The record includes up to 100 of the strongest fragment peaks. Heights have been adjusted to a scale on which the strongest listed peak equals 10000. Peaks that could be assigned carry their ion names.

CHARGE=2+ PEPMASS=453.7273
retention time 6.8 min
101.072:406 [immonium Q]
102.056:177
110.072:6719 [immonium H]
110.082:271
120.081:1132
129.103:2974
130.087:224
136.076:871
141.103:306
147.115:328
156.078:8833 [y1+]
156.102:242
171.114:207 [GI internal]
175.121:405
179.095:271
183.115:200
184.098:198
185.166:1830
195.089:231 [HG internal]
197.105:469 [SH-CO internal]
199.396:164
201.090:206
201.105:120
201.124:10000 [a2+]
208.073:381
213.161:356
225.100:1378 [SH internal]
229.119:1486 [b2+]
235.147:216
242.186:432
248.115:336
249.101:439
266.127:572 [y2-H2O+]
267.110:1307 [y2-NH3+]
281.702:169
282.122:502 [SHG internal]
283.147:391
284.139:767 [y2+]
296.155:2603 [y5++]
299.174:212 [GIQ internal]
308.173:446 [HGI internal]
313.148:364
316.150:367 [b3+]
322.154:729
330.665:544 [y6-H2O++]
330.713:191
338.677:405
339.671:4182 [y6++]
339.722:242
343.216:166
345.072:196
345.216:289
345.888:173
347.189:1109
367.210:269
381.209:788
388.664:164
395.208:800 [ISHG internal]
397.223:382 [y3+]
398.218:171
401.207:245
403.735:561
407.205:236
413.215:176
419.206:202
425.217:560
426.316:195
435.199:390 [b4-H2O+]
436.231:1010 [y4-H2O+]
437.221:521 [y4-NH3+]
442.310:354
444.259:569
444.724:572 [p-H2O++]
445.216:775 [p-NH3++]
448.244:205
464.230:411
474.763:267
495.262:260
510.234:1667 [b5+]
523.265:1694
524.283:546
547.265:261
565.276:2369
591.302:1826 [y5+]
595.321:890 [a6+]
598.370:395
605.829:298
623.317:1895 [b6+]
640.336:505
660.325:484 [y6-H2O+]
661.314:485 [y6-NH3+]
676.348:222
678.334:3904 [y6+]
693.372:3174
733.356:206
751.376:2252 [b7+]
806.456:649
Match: DISHGIQH
Match probability: 95%
Mods: none
Error: +5.0 ppm
Matched intensity: 65%
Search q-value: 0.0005
Protein match: CBS domain pair protein (DEACI_1390, A0A8S0WFI1)
Location: 133-140
Measured neutral mass: 905.440 Da
Peptide ends: one end was not made by the enzyme

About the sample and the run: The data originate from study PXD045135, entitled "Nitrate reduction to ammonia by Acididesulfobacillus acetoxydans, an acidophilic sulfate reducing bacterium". This one is from Acididesulfobacillus acetoxydans. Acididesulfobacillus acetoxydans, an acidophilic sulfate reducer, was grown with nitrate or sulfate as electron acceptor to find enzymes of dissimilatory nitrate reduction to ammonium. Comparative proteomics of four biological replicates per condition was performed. Protein cleavage by trypsin. Precursors were fragmented using HCD; instrument: Orbitrap Exploris 480.